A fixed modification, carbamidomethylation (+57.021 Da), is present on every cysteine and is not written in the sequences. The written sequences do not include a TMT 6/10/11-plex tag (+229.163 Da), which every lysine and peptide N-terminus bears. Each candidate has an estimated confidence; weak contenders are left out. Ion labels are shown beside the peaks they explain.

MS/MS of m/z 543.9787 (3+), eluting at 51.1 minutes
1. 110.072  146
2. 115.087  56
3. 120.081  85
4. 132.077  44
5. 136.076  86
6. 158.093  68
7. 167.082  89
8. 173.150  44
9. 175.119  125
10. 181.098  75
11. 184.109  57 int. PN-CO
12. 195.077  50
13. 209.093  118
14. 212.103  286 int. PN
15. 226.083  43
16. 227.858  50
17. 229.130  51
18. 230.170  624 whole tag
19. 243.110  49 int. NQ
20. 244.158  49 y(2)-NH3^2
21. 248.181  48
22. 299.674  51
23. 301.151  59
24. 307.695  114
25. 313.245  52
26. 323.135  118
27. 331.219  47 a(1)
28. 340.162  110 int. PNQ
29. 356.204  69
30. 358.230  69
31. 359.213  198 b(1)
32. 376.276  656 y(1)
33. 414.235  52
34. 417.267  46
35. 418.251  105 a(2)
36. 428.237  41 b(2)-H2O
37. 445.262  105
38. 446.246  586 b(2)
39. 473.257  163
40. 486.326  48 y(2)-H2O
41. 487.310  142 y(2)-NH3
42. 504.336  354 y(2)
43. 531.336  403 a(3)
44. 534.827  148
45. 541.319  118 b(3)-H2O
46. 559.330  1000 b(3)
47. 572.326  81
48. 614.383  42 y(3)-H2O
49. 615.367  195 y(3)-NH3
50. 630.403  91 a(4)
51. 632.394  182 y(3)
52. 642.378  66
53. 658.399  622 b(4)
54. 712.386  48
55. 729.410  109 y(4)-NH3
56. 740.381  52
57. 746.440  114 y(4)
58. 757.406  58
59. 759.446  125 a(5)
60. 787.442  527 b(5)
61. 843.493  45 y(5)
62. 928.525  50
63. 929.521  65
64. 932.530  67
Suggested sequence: ESIVEPNQQK (0.99)
Calculated monoisotopic mass: 1628.9139 Da
Mass error: +0.2 ppm
Intensity explained: 72%
Bonds covered: 9 of 9
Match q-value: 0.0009
Residues whose order the peaks leave open: none

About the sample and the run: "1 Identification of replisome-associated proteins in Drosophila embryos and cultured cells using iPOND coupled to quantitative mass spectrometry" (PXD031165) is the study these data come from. Taxonomy: Drosophila melanogaster. The sample was digested using trypsin. Peptides were fragmented with HCD.